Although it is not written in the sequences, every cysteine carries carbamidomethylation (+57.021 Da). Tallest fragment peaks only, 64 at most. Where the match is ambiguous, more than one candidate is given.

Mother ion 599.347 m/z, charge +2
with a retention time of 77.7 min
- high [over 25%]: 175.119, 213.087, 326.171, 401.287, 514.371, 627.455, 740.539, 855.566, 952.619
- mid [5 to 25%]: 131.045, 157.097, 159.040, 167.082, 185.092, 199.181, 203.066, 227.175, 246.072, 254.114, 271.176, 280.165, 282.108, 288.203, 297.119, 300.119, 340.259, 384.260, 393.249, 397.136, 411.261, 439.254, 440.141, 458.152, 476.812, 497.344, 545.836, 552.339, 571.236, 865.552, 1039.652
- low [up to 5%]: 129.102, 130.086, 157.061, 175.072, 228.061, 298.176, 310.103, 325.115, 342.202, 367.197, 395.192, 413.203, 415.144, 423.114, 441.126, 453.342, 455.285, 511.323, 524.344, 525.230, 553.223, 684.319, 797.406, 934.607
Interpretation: [+43.0058]-DSPDLLLLLR
Certainty: confident
Formula: C53H92N14O17; Species: Homo sapiens; Observed mass: 1196.679 Da
Fragment matches: 175.119 [y1] | 288.203 [y2] | 401.287 [y3] | 514.371 [y4] | 627.455 [y5] | 740.539 [y6] | 855.566 [y7] | 952.619 [y8] | 476.812 [y8 2+] | 1039.652 [y9] | 159.040 [b1] | 246.072 [b2] | 458.152 [b4] | 571.236 [b5] | 684.319 [b6] | 797.406 [b7] | 271.176 [y2-NH3] | 384.260 [y3-NH3] | 497.344 [y4-NH3] | 934.607 [y8-H2O] | 511.323 [y9-H2O 2+] | 228.061 [b2-H2O] | 325.115 [b3-H2O] | 440.141 [b4-H2O] | 553.223 [b5-H2O] | 131.045 [a1] | 157.097 [int(SP-CO)] | 167.082 [int(SP-H2O)] | 185.092 [int(SP)] | 199.181 [int(LL-CO)] | 213.087 [int(PD)] | 227.175 [int(LL)] | 282.108 [int(SPD-H2O)] | 300.119 [int(SPD)] | 326.171 [int(PDL)] | 340.259 [int(LLL)] | 342.202 [int(DLL)] | 413.203 [int(SPDL)] | 439.254 [int(PDLL)] | 453.342 [int(LLLL)] | 455.285 [int(DLLL)] | 552.339 [int(PDLLL)]

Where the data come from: In terms of species, the sample is from Homo sapiens. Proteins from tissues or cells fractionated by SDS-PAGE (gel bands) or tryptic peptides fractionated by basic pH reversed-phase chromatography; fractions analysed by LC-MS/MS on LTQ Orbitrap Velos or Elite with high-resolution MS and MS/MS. Sample details: clinical group: histologically normal; time: adult; material: CD4+ T cells; extract: basic reversed-phase peptide fractionation; method: basic reversed-phase fractionation, LTQ Orbitrap Elite; fraction: 15. Cleavage enzyme: trypsin. Fragment ions were generated by HCD.